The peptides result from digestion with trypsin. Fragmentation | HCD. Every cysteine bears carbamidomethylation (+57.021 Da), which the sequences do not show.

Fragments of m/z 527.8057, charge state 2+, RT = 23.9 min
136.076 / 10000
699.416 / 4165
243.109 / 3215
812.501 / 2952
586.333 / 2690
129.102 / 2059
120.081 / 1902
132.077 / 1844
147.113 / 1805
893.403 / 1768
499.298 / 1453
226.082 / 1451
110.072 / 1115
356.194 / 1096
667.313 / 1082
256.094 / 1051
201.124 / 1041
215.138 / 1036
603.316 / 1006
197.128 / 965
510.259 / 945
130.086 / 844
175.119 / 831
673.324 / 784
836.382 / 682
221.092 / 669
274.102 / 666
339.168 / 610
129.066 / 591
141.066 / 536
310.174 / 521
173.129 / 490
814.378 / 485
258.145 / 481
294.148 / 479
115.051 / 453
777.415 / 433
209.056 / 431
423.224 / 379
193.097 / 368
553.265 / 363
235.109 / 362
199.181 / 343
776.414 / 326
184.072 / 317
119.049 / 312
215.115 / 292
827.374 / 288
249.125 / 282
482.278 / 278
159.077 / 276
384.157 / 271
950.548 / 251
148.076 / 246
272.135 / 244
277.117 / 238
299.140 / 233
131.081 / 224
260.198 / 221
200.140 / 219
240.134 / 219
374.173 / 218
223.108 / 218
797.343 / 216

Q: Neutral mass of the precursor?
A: Subtract 1.00728 from the m/z and multiply the result by 2: 1053.597 Da.

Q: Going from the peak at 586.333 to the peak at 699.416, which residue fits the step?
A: The difference is 113.083, which corresponds to leucine or isoleucine (L/I), residue mass 113.084.

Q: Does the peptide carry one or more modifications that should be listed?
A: No, none.

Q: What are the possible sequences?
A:
1) NQILSPINR, probability 0.99

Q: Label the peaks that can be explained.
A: 175.12: y1 | 215.12: a2 | 226.08: b2-NH3 | 243.11: b2 | 272.14: y2-NH3 | 339.17: b3-NH3 | 356.19: b3 | 482.28: y4-NH3 | 499.30: y4 | 586.33: y5 | 699.42: y6 | 812.50: y7
Probable co-eluting peptide: YGYYSFEK [z=2] - 147.11: y1 | 221.09: b2 | 384.16: b3 | 423.22: y3 | 510.26: y4 | 673.32: y5 | 836.38: y6 | 893.40: y7